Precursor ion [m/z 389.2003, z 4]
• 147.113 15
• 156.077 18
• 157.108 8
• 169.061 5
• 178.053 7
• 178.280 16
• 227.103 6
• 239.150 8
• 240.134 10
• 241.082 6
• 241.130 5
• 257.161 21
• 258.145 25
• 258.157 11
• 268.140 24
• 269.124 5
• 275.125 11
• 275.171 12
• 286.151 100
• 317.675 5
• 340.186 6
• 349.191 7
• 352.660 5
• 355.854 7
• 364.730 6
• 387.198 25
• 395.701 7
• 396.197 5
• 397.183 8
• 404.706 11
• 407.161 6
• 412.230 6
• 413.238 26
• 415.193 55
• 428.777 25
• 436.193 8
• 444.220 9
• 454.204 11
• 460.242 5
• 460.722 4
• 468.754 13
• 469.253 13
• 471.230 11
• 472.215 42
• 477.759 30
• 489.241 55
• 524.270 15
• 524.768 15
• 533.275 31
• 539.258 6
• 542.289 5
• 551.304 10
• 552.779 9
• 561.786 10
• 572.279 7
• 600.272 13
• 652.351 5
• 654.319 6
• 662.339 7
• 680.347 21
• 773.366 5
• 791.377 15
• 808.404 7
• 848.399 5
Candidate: REEGQESRLGHQK
Estimated probability: 99%
Modifications: none
Theoretical neutral mass: 1552.7706 Da
Error: +0.9 ppm
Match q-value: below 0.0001
Interpreted peaks: 147.113 y1; 275.171 y2; 412.230 y3; 469.253 y4; 413.238 y7 2+; 477.759 y8 2+; 286.151 b2; 415.193 b3; 472.215 b4; 600.272 b5; 257.161 y2-H2O; 258.145 y2-NH3; 468.754 y8-H2O 2+; 533.275 y9-NH3 2+; 561.786 y10-NH3 2+; 268.140 b2-H2O; 269.124 b2-NH3; 397.183 b3-H2O; 454.204 b4-H2O; 258.157 a2; 387.198 a3; 444.220 a4; 572.279 a5

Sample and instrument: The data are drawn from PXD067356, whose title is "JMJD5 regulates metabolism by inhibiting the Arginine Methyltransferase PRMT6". The study's record names Homo sapiens and Mus musculus. Sample details: genotype: JMJD5 catalytically dead mutant. Proteolysis: trypsin. Spectra from Orbitrap Fusion Lumos, fragmentation method HCD.